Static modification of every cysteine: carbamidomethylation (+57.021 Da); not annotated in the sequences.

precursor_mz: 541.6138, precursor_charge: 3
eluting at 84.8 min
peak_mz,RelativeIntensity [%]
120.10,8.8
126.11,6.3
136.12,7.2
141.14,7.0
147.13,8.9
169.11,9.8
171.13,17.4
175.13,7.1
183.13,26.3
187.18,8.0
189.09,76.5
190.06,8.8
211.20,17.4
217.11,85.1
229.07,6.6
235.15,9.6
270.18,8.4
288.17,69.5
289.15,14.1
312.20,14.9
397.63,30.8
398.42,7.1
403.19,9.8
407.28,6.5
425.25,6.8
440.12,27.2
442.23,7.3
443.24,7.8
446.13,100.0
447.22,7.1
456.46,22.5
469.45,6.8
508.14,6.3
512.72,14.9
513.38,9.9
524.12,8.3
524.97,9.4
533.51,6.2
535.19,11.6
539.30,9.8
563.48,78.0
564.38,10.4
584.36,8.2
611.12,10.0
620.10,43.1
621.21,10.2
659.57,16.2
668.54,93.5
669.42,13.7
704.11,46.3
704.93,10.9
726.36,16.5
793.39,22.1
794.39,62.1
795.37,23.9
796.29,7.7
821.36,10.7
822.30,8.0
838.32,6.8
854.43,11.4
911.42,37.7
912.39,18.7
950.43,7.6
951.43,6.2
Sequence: SEAPLTLGQWHDLR (prob. 0.99)
Modified residues: none
Calculated monoisotopic mass: 1621.8213 Da
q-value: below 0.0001
Protein match: Pikachurin (Egflam, Q4VBE4)
Position in protein: 686-699
Protein's organism: Mus musculus
Peak assignments:
| m/z | ion |
|---|---|
| 446.13 | y11(3+) |
| 668.54 | y11(2+) or b12(2+) |
| 217.11 | b2 |
| 563.48 | y9(2+) |
| 189.09 | a2 |
| 288.17 | y2 |
| 704.11 | y12(2+) |
| 620.10 | y10(2+) |
| 911.42 | y7 |
| 456.46 | y7(2+) |
| 912.39 | y7 13C |
| 726.36 | y5 |
| 512.72 | y8(2+) or y13(3+) |
| 854.43 | y6 |
| 611.12 | b11(2+) or y10-H2O(2+) |
| 403.19 | y3 |
| 270.18 | y2-H2O or b3-H2O |
| 175.13 | y1 |

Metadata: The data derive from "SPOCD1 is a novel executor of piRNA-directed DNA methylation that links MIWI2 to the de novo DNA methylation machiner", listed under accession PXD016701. The biological source of the sample is Mus musculus. The protein sample was treated with trypsin for digestion. Instrument: Orbitrap Fusion Lumos (fragmentation by HCD). Expect fragment mass errors of up to 0.5 m/z.